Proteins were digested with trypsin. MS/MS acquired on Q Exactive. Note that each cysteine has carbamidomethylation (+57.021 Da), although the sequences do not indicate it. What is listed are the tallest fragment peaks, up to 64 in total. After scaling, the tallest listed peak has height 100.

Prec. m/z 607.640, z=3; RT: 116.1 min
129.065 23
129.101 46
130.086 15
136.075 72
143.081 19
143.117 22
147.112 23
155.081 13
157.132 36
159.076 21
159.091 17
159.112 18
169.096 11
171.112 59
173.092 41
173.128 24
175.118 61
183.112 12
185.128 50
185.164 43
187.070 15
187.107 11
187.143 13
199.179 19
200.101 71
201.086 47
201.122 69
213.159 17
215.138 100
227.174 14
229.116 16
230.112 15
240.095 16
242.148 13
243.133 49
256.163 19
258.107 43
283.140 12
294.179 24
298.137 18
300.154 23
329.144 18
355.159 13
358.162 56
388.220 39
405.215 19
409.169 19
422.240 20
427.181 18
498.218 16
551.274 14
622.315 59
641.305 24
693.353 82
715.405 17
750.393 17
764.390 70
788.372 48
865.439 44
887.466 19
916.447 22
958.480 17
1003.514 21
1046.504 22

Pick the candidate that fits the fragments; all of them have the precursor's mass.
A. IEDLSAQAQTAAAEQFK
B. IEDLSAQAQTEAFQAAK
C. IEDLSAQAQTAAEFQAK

Option A: IEDLSAQAQTAAAEQFK. The b and y ion matches total 10 for A, 5 for B and 7 for C.

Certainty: 0.99
Interpreted peaks: 129.101 (y1-H2O), 130.086 (y1-NH3), 147.112 (y1), 215.138 (a2), 243.133 (b2), 294.179 (y2), 329.144 (internal-AEQ), 358.162 (b3), 405.215 (y3-NH3), 422.240 (y3), 551.274 (y4), 622.315 (y5), 693.353 (y6), 764.390 (y7), 865.439 (y8)